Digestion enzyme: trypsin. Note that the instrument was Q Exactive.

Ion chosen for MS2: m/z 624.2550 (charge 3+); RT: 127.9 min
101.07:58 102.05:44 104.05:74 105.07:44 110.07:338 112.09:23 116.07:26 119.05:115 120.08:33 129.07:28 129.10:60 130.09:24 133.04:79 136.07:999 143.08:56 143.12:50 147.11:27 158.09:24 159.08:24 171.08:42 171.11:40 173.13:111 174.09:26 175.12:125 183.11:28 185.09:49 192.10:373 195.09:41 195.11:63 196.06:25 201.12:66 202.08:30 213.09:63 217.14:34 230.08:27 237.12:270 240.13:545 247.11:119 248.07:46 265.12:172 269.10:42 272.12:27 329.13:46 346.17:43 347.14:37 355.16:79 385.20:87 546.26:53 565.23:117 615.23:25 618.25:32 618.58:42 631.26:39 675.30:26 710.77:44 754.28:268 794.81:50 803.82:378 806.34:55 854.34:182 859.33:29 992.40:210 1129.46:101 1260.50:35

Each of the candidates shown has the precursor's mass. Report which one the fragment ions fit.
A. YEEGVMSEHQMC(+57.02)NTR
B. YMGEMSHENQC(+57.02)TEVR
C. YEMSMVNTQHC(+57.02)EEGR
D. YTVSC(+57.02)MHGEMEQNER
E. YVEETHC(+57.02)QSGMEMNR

Candidate D. Totals of matched b and y ions: 2 for A, 2 for B, 2 for C, 13 for D and 2 for E.

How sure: confident
Ions assigned: y1 = 175.12; y4 = 546.26; y5 = 675.30; y6 = 806.34; y8 = 992.40; y9 = 1129.46; y9^2 = 565.23; y10 = 1260.50; y11^2 = 710.77; y12^2 = 754.28; y13^2 = 803.82; y14^2 = 854.34; b2 = 265.12; y1-NH3 = 158.09; y13-H2O^2 = 794.81; b2-H2O = 247.11; b3-H2O = 346.17; a2 = 237.12; parent-H2O^3 = 618.25; parent-NH3^3 = 618.58; int(TV-CO) = 173.13; int(TV-H2O) = 183.11; int(HG) = 195.09; int(TV) = 201.12; int(SC(+57.02)) = 248.07; int(MH) = 269.10; int(VSC(+57.02)-H2O) = 329.13; int(VSC(+57.02)) = 347.14; imm(Q) = 101.07; imm(E) = 102.05; imm(M) = 104.05; imm(H) = 110.07; imm(R-NH3) = 112.09; imm(C(cam)) = 133.04; imm(Y) = 136.07